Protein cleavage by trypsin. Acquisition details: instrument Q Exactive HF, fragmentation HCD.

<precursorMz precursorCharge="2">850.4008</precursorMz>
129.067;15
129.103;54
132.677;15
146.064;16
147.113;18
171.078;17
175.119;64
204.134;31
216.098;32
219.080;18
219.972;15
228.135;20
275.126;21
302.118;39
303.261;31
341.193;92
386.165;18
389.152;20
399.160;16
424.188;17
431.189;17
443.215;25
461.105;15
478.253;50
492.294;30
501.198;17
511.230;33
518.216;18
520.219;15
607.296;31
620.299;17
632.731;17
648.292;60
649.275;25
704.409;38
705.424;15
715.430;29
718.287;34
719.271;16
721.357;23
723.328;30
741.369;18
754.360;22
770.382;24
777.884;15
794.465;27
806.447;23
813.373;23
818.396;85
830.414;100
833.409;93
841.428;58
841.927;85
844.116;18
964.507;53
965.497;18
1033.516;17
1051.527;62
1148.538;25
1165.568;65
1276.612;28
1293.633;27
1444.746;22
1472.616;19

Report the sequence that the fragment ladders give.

For the precursor at m/z 850.4008 in charge state 2+, the neutral mass is 1698.787 Da.

Beginning at water plus a proton (19.018), read the y ions from the C-terminus:
y1 147.113: +128.095 = K
y2 204.134: +57.021 = G
y3 341.193: +137.059 = H
y4 478.253: +137.060 = H
y5 607.296: +129.043 = E
y6 754.360: +147.064 = F
y8 964.507: +210.147 = a gap that may be L/I + P (this step gives no order)
y9 1051.527: +87.020 = S
y10 1165.568: +114.041 = N
y11 1293.633: +128.065 = Q
MH+ - last y ion: 406.16 = an unassigned stretch

Result: <406.16>QNS<210.147>FEHHGK, incomplete where a mass is shown.

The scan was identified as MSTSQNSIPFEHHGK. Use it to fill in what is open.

Gap 406.16 -> MSTS (406.152)
Gap 210.147 -> IP (210.137)
Its calculated mass is 1698.778 Da, and the precursor gives 1698.787.

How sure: 98%
Peak annotations: 129.103 y1-H2O; 147.113 y1; 204.134 y2; 219.080 b2; 302.118 b3-H2O; 341.193 y3; 389.152 b4-H2O; 431.189 internal TSQN; 478.253 y4; 511.230 internal PFEH; 607.296 y5; 648.292 internal PFEHH; 718.287 b7-H2O; 719.271 b7-NH3; 741.369 y13++; 754.360 y6; 833.409 y7-H2O; 964.507 y8; 1033.516 y9-H2O; 1051.527 y9; 1148.538 y10-NH3; 1165.568 y10; 1276.612 y11-NH3; 1293.633 y11